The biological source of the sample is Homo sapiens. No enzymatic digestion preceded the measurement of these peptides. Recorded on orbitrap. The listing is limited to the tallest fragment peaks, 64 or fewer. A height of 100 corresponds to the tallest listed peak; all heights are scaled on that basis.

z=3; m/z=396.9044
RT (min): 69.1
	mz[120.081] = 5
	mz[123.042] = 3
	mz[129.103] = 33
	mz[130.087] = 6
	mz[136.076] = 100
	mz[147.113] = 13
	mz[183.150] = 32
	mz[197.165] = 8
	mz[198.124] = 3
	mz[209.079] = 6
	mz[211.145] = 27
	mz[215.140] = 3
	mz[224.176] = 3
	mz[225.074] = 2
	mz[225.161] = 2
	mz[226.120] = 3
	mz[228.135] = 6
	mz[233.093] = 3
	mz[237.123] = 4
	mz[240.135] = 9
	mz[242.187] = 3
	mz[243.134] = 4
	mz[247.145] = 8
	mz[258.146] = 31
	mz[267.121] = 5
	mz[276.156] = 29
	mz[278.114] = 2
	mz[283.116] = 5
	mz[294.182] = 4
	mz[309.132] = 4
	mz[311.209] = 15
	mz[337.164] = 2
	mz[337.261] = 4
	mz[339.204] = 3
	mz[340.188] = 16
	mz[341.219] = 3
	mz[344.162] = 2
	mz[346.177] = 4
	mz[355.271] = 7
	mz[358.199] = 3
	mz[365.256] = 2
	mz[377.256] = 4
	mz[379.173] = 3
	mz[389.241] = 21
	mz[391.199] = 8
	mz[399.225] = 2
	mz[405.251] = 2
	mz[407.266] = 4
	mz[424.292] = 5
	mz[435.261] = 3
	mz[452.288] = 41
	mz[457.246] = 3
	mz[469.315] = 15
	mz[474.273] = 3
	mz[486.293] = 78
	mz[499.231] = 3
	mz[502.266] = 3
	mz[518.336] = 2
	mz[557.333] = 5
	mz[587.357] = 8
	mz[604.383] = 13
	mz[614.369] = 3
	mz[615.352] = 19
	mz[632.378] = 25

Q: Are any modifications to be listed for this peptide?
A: Nope.

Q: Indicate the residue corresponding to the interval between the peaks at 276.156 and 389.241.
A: The gap is 113.085, which matches leucine or isoleucine (L/I), residue mass 113.084.

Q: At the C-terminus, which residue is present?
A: It is lysine (K).

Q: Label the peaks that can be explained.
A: 147.113 (y1 +K), 276.156 (y2 +E), 389.241 (y3 +L), 486.293 (y4 +P), 557.333 (y5 +A), 242.187 (b2 +KL), 355.271 (b3 +L), 469.315 (b4 +N), 632.378 (b5 +Y), 129.103 (y1-H2O), 130.087 (y1-NH3), 258.146 (y2-H2O), 224.176 (b2-H2O), 225.161 (b2-NH3), 337.261 (b3-H2O), 452.288 (b4-NH3), 614.369 (b5-H2O), 615.352 (b5-NH3), 604.383 (a5), 183.150 (int. PL-CO), 211.145 (int. PL), 215.140 (int. LE-CO), 228.135 (int. LN), 243.134 (int. LE), 278.114 (int. NY), 340.188 (int. PLE), 341.219 (int. LLN), 391.199 (int. LNY), 136.076 (immonium Y)

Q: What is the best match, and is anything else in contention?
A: KLLNYAPLEK
Assignment confidence: very strong, 99%
Alternatives: nothing close

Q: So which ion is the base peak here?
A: At m/z 136.076 the ion is immonium Y, which denotes the immonium ion of tyrosine.

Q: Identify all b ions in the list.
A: b2, b3, b4 and b5.

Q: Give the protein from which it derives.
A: DNA-directed RNA polymerases I, II, and III subunit RPABC5 (POLR2L, P62875), residues 58 to 67.